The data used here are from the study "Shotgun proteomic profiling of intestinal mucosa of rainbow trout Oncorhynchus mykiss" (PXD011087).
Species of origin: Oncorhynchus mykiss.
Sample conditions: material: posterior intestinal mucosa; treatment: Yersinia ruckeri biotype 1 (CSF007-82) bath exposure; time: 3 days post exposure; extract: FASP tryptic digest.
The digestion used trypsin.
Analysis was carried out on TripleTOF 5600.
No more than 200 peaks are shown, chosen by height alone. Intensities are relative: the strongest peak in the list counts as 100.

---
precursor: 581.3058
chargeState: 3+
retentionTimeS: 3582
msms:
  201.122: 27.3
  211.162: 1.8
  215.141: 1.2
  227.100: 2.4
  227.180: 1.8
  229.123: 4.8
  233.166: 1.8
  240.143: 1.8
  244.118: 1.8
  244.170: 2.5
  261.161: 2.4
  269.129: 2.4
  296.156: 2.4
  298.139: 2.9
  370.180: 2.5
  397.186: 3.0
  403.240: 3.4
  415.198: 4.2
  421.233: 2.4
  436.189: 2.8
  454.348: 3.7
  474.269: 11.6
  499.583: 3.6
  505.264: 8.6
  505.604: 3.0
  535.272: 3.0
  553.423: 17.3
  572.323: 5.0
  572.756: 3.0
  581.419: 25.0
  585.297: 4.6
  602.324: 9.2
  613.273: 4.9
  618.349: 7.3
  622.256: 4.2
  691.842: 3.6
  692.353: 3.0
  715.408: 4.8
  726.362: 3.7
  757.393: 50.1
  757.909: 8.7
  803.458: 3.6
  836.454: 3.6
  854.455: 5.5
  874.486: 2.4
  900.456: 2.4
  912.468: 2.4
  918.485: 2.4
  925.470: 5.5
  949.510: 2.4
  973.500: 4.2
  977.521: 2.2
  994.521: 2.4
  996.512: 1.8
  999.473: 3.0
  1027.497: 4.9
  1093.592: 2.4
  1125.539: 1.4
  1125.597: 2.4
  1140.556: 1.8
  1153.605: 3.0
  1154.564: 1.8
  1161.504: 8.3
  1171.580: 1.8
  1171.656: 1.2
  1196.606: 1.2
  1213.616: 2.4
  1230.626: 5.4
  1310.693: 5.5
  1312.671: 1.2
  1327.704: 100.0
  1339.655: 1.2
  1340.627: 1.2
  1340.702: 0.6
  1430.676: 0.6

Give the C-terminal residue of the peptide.
Arginine, R.

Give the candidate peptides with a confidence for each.
DIWPTREEIQAVER (90%)

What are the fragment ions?
a2 201.12
b2 229.12
b3-H2O 397.19
b3 415.20
y4 474.27
y12+++ 505.26
y5-NH3 585.30
y5 602.32
y6 715.41
y12++ 757.39
y8 973.50
b8 1027.50
b9 1140.56
y10-NH3 1213.62
y10 1230.63
y11-NH3 1310.69
y11 1327.70
b11 1339.66